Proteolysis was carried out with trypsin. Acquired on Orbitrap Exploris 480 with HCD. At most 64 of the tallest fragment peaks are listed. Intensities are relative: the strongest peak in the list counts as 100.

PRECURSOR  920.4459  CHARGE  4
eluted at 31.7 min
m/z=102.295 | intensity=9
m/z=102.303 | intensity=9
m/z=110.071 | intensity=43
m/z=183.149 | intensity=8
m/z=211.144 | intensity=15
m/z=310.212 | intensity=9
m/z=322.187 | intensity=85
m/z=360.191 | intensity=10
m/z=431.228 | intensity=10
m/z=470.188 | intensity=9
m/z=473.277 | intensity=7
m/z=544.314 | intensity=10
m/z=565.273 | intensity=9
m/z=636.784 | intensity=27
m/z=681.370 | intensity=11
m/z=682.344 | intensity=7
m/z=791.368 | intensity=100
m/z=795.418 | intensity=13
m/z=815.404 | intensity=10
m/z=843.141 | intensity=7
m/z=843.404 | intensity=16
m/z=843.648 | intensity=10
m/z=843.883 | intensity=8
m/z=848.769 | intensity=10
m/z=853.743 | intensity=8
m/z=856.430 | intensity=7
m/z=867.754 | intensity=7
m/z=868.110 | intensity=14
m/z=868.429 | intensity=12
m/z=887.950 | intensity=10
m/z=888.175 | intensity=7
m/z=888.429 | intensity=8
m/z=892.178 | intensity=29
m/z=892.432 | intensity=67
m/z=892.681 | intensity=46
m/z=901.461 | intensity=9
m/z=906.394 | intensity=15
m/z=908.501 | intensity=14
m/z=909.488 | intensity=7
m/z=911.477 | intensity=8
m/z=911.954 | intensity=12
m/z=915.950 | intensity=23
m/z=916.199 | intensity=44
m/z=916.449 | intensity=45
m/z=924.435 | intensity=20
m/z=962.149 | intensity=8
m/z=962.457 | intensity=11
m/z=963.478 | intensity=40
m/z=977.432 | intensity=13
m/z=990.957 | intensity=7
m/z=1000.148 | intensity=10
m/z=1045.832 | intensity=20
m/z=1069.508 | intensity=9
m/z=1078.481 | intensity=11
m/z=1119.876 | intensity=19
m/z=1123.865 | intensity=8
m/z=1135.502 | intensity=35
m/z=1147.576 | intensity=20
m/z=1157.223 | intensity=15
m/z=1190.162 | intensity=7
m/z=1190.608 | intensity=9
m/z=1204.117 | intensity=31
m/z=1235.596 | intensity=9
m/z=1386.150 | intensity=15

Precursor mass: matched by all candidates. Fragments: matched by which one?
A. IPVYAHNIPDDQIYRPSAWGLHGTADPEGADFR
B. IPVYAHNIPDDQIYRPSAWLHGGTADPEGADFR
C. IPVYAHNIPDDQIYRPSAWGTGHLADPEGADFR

A, that is, IPVYAHNIPDDQIYRPSAWGLHGTADPEGADFR.

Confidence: high
Fragment assignments:
110.071  immonium H
183.149  a2
211.144  b2
310.212  b3
322.187  y2
360.191  int. PVY
431.228  int. PVYA
470.188  int. PEGAD
473.277  b4
544.314  b5
565.273  y5
636.784  y12++
681.370  b6
682.344  b12++
791.368  y7
795.418  b7
815.404  y22+++
848.769  b22+++
853.743  y23+++
892.178  y32++++
892.432  y32++++ isotope
892.681  y32++++ 2nd isotope
901.461  b24+++
906.394  y8
908.501  b8
915.950  prec-H2O++++
916.199  prec-NH3++++
916.449  prec-NH3++++ isotope
924.435  y25+++
963.478  b26+++
977.432  y9
1000.148  y27+++
1045.832  y28+++
1069.508  y29+++
1078.481  y10
1119.876  b31+++
1123.865  y30+++
1135.502  y11
1147.576  b20++
1204.117  b21++
1235.596  b11
1386.150  y25++